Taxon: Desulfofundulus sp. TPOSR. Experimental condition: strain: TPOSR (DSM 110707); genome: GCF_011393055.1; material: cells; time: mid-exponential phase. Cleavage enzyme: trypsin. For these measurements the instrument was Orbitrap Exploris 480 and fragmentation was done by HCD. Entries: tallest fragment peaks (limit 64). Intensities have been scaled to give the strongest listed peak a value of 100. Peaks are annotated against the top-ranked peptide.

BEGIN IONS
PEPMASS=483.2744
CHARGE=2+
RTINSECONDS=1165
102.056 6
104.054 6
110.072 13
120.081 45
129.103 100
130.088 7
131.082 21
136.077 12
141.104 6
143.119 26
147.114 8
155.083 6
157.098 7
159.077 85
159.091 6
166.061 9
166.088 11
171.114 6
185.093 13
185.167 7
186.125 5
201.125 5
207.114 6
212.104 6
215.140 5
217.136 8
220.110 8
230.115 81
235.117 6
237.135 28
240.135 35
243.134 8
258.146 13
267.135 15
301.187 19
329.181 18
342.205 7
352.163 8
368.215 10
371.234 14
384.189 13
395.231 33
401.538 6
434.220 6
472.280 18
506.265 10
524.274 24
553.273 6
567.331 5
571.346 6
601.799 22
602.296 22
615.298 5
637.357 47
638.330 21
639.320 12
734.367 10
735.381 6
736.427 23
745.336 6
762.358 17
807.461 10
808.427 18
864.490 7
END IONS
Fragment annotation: 166.088 y1 +F; 267.135 y2 +T; 395.231 y3 +K; 524.274 y4 +E; 637.357 y5 +I; 736.427 y6 +V; 807.461 y7 +A; 864.490 y8 +G; 159.077 b2 +TG; 230.115 b3 +A; 329.181 b4 +V; 506.265 y4-H2O; 212.104 b3-H2O; 131.082 a2; 301.187 a4; 143.119 int(AV-CO); 171.114 int(AV); 215.140 int(IE-CO); 240.135 int(EK-H2O); 243.134 int(IE); 258.146 int(EK); 342.205 int(VIE); 472.280 int(IEKT); 102.056 Imm-E; 120.081 Imm-F
Peptide: TGAVIEKTF
ID confidence: 90%
Modified residues: none
Formula: C44H72N10O14
Monoisotopic mass: 964.5229 Da
Peptide ends: one end was not made by the enzyme
Stretches of unproven order: none